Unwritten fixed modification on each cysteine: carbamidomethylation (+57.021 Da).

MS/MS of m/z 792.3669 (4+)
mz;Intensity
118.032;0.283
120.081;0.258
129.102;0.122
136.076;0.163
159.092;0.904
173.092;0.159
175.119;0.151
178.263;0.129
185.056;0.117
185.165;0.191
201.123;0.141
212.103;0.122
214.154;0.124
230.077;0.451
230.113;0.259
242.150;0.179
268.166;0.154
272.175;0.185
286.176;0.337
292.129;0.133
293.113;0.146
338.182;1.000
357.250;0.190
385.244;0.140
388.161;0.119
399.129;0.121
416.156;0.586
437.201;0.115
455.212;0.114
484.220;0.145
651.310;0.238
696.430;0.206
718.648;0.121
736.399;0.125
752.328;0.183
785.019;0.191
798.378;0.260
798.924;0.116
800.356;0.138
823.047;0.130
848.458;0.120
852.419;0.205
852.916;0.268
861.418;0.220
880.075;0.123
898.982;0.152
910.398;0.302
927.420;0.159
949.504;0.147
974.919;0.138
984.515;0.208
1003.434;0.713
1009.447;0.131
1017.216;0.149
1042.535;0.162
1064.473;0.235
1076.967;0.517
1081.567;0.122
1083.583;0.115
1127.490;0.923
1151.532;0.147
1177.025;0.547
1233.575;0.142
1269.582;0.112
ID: DNWITAIVTFGEGYHNFHHEFPTDYR, 0.99
Mods: none
Chemical formula: C147H196N38O42
Mass error: +0.5 ppm
Share of listed intensity explained: 63%
Backbone bonds with an ion: 17 of 25
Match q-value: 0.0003
From protein: Acyl-CoA desaturase 1 (OLE1, P21147)
Position in protein: 321-346
Taxon: Saccharomyces cerevisiae
Measured neutral mass: 3165.438 Da
Residues whose order the peaks leave open: D1-N2, T5-A6, G13-Y14, H15-H18, P22-D24
Peak labels: 175.119 (y1) | 338.182 (y2) | 651.310 (y5) | 798.378 (y6) | 927.420 (y7) | 1064.473 (y8) | 800.356 (y12++) | 910.398 (y14++) | 974.919 (y15++) | 1003.434 (y16++) | 1076.967 (y17++) | 1127.490 (y18++) | 1177.025 (y19++) | 785.019 (y19+++) | 1233.575 (y20++) | 880.075 (y22+++) | 230.077 (b2) | 416.156 (b3) | 455.212 (y7-H2O++) | 399.129 (b3-NH3) | 388.161 (a3) | 173.092 (TA internal) | 201.123 (VT internal) | 268.166 (ITA-H2O internal) | 286.176 (ITA internal) | 385.244 (TAIV internal) | 120.081 (Imm-F) | 136.076 (Imm-Y) | 159.092 (Imm-W)

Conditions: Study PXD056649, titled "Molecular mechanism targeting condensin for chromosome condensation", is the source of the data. Organism(s): Saccharomyces cerevisiae. Recorded for this sample: material: recombinant full-length Sgo1 with condensin holo-complex; treatment: BS3 crosslinking; extract: gel band, GluC then trypsin digest. For digestion, trypsin was used. Measurements were performed with Orbitrap Fusion Lumos as the instrument.